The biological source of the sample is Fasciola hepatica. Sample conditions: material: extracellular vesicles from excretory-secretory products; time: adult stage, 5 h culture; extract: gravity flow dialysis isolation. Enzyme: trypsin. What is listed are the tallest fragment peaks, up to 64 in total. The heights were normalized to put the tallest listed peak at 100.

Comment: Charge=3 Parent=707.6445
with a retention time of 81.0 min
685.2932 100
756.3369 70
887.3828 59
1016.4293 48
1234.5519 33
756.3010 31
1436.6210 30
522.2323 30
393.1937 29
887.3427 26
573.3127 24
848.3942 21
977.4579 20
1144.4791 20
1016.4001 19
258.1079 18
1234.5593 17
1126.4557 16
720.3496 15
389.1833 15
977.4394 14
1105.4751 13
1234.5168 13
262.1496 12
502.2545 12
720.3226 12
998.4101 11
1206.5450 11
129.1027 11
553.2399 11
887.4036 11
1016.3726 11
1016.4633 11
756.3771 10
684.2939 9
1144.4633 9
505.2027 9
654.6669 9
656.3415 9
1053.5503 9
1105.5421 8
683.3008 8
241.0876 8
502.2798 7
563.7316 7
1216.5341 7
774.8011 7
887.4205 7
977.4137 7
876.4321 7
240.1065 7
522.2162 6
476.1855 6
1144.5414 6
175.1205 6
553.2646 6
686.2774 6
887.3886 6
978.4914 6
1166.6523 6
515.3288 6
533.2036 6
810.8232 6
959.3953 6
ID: KMELAM(ox)QEQEMAYEMSR [99%]
PTMs: oxidation on M6 | Theoretical neutral mass: 2119.9047 Da | Error: +3.3 ppm | Backbone bonds with an ion: 13 of 16 | Protein: Merlin/moesin/ezrin/radixin (D915_005937, A0A4E0RBC1) | Precursor neutral mass: 2119.912 Da
Fragment assignments: 175.12 is y1+; 258.11 is internal QE; 262.15 is y2+; 389.18 is b3+; 393.19 is y3+; 476.19 is internal AM(ox)QE; 505.20 is y4-NH3+; 522.23 is y4+; 533.20 is internal M(ox)QEQ; 553.26 is b9++; 563.73 is y9-H2O++; 573.31 is b5+; 656.34 is b6-CH4SO+; 683.30 is b11++; 685.29 is y5+; 720.35 is b6+; 756.34 is y6+; 774.80 is y12++; 848.39 is b7+; 887.38 is y7+; 977.44 is b8+; 998.41 is y8-H2O+; 1016.43 is y8+; 1126.46 is y9-H2O+; 1144.48 is y9+; 1206.55 is a10+; 1216.53 is b10-H2O+; 1234.55 is b10+; 1436.62 is b12+